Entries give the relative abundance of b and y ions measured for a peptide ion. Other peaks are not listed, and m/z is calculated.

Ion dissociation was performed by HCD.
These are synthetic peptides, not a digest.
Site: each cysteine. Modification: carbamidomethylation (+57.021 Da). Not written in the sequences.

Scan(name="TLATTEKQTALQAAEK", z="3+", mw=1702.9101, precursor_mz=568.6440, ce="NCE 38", mz_values=[147.113,215.139,276.155,286.176,347.193,418.230,544.309,546.288,659.354,659.372,709.878,730.409,745.396,745.409,779.410,831.457,959.516], intensity_values=[94,100,28,13,28,36,18,40,37,37,15,26,29,29,12,59,34], assignment=["y1","b2","y2","b3","y3","y4","y10 2+","y5","y12 2+","y6","y13 2+","y7","y14 2+","b7","b15 2+","y8","y9"])

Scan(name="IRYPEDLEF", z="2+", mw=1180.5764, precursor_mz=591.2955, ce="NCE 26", mz_values=[166.086,270.192,295.129,330.179,387.693,408.213,433.256,444.235,508.756,530.309,659.351,749.335,774.378,887.462,912.399,1016.505,1068.500], intensity_values=[79,8,11,1,14,1,6,24,31,1,12,3,64,84,5,100,1], assignment=["y1","b2","y2","b5 2+","b6 2+","y3","b3","b7 2+","b8 2+","b4","b5","y6","b6","b7","y7","b8","y8"])

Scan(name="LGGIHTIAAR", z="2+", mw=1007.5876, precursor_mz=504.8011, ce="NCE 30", mz_values=[171.113,175.119,228.134,246.156,317.193,334.696,341.218,382.227,391.238,419.748,430.277,448.259,478.277,531.325,579.325,668.384,692.409,763.446,781.468,834.483,838.489,895.511], intensity_values=[7,18,32,7,15,80,5,5,7,25,27,82,23,90,8,100,3,5,1,4,9,15], assignment=["b2","y1","b3","y2","y3","y6 2+","b4","b8 2+","y7 2+","y8 2+","y4","y9 2+","b5","y5","b6","y6","b7","b8","y7","b9","y8","y9"])

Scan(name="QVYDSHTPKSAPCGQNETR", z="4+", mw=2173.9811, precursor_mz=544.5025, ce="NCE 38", mz_values=[175.119,276.167,405.209,432.685,481.211,519.252,647.311,656.320,672.820,704.332,864.363,928.416,961.416,1032.453,1119.485,1344.632], intensity_values=[42,84,35,3,18,100,26,9,5,82,38,13,36,3,10,4], assignment=["y1","y2","y3","y7 2+","y8 2+","y4","y5","b12 2+","y12 2+","y6","y7","b8","y8","y9","y10","y12"])

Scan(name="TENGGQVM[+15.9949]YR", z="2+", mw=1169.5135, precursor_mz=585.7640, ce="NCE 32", mz_values=[175.119,231.098,338.182,345.140,356.676,402.162,413.697,459.183,470.719,485.218,584.286,587.242,686.310,712.345,769.366,826.388,940.431,1069.473], intensity_values=[17,88,28,8,2,3,4,2,4,44,47,1,1,19,30,56,100,1], assignment=["y1","b2","y2","b3","y5 2+","b4","y7 2+","b5","y8 2+","y3","y4","b6","b7","y5","y6","y7","y8","y9"])

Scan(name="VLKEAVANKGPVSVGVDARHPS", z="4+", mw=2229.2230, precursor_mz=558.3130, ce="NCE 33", mz_values=[106.050,203.103,213.160,284.154,340.162,341.255,341.667,391.201,407.551,413.245,419.712,426.558,469.246,469.256,470.297,507.271,512.762,530.950,541.334,555.317,562.296,563.973,567.300,587.652,603.864,610.823,630.666,639.333,647.380,673.364,676.716,682.327,703.381,711.059,760.402,781.395,795.921,825.483,832.473,838.417,845.455,880.974,937.485,945.495,1024.517,1277.660], intensity_values=[9,100,19,39,5,3,4,5,6,2,11,4,10,10,10,5,20,5,12,3,6,5,25,9,3,26,12,37,5,38,8,30,14,6,8,7,12,4,3,39,8,8,9,10,17,4], assignment=["y1","y2","b2","y5 2+","y3","b3","y6 2+","y7 2+","y12 3+","b8 2+","y8 2+","y13 3+","y9 2+","y14 3+","b4","y15 3+","y10 2+","y16 3+","b5","b17 3+","y11 2+","y17 3+","y5","y18 3+","b12 2+","y12 2+","y19 3+","y13 2+","b13 2+","y20 3+","b20 3+","y6","y14 2+","y21 3+","y15 2+","y7","y16 2+","b8","b17 2+","y8","y17 2+","y18 2+","y9","y19 2+","y10","y13"])

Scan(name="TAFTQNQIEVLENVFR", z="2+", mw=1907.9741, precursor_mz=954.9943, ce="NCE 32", mz_values=[173.092,175.119,320.160,322.187,421.256,535.299,549.267,663.310,664.341,777.425,791.368,876.494,904.452,1005.536,1118.620,1132.563,1246.679,1360.722,1488.781,1589.828,1736.897], intensity_values=[18,12,17,16,5,31,5,7,33,52,6,42,2,100,81,1,37,71,21,19,2], assignment=["b2","y1","b3","y2","y3","y4","b5","b6","y5","y6","b7","y7","b8","y8","y9","b10","y10","y11","y12","y13","y14"])

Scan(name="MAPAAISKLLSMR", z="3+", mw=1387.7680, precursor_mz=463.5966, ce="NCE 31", mz_values=[175.119,203.085,253.641,300.138,306.159,310.183,371.175,374.231,393.191,417.747,442.212,474.289,506.276,509.808,545.326,555.296,593.852,619.360,629.371,747.455,834.487,947.571,1018.608,1089.645], intensity_values=[5,21,1,1,2,2,1,2,21,6,1,7,28,33,35,1,100,20,22,7,24,7,6,4], assignment=["y1","b2","y4 2+","b3","y2","y5 2+","b4","y6 2+","y3","y7 2+","b5","y8 2+","y4","y9 2+","y10 2+","b6","y11 2+","y5","y12 2+","y6","y7","y8","y9","y10"])

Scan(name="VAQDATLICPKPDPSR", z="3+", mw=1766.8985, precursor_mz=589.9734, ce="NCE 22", mz_values=[171.113,175.119,299.171,359.204,414.198,478.735,485.235,535.277,571.283,591.819,642.342,677.861,705.358,735.375,799.404,834.922], intensity_values=[37,7,25,27,7,18,12,26,16,28,61,38,7,100,92,37], assignment=["b2","y1","b3","y3","b4","y8 2+","b5","y9 2+","y5","y10 2+","y11 2+","y12 2+","b13 2+","y13 2+","y14 2+","y15 2+"])

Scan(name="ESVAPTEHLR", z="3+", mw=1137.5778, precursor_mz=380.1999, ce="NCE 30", mz_values=[175.119,213.135,217.082,277.656,288.203,328.180,376.706,412.225,425.262,554.305,655.352,752.405,823.442], intensity_values=[12,4,3,1,15,11,100,19,22,32,71,23,5], assignment=["y1","y3 2+","b2","y4 2+","y2","y5 2+","y6 2+","y7 2+","y3","y4","y5","y6","y7"])

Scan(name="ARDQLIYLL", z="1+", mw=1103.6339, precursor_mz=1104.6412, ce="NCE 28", mz_values=[228.146,343.172,471.231,584.315,697.399,860.462,973.547], intensity_values=[25,95,21,18,44,46,100], assignment=["b2","b3","b4","b5","b6","b7","b8"])

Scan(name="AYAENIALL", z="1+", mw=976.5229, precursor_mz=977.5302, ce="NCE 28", mz_values=[235.108,245.186,306.145,316.223,429.307,435.187,543.350,549.230,662.314,733.352,846.436], intensity_values=[21,5,27,3,2,20,2,49,100,61,28], assignment=["b2","y2","b3","y3","y4","b4","y5","b5","b6","b7","b8"])

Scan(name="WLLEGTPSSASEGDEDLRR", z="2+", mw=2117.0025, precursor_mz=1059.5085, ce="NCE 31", mz_values=[175.119,300.171,413.255,444.304,542.297,559.331,688.374,709.829,760.353,788.864,853.385,860.422,909.927,966.469,1042.520,1234.566,1258.595,1418.651,1430.643,1559.686,1576.720,1674.713,1943.898], intensity_values=[98,57,17,69,14,12,57,67,21,100,20,18,52,27,20,10,12,29,11,27,16,10,18], assignment=["y1","b2","b3","y3","b4","y4","y5","y13 2+","y14 2+","y15 2+","y16 2+","y7","y17 2+","y18 2+","b10","y11","b12","y13","b14","b15","y15","b16","b18"])

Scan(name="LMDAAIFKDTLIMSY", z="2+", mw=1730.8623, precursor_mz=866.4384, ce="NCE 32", mz_values=[182.081,245.132,269.113,360.159,400.154,431.196,502.233,513.238,553.781,610.323,615.317,762.385,890.480,970.491,1005.507,1106.555,1117.560,1219.639,1230.644,1301.681,1332.723,1372.718,1463.764,1487.745], intensity_values=[44,23,100,31,24,10,30,1,5,3,14,7,2,3,5,13,6,22,3,2,9,1,1,1], assignment=["y1","b2","y2","b3","y3","b4","b5","y4","b10 2+","b11 2+","b6","b7","b8","y8","b9","b10","y9","b11","y10","y11","b12","y12","b13","y13"])